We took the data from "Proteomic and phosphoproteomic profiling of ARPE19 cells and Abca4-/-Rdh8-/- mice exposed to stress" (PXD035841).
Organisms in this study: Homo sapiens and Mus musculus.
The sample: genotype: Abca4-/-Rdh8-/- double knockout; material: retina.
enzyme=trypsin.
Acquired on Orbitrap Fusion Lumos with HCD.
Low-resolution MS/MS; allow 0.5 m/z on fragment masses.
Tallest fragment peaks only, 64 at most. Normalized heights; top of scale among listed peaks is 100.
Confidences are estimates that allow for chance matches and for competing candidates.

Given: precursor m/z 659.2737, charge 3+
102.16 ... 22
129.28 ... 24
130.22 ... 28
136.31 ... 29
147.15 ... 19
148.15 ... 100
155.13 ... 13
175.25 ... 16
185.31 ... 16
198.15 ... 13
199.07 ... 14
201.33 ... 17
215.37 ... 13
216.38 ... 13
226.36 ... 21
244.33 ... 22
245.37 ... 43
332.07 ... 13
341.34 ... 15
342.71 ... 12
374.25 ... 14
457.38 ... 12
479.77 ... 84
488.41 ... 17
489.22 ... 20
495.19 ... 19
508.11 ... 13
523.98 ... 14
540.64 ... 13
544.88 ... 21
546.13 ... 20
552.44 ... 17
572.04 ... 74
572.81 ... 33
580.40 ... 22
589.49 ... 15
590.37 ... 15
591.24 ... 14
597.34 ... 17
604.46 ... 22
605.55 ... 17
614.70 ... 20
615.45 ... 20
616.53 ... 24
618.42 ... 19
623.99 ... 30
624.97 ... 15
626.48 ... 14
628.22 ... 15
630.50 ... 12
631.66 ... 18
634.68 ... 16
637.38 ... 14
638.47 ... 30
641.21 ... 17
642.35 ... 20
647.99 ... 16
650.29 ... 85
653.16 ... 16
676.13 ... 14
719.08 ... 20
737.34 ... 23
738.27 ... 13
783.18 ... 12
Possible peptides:
1. SPSESMEPLDSDYFEDK - low
2. EIHDLEQTNM[Oxidation]EDEDIE - very low
The fragments do not clearly separate these candidates.
Measured neutral mass: 1974.799 Da
Interpreted peaks for the first candidate: y1 at 147.15 | b9++ at 479.77 | b11-H2O++ at 572.04 | y10++ at 614.70 | b12++ at 638.47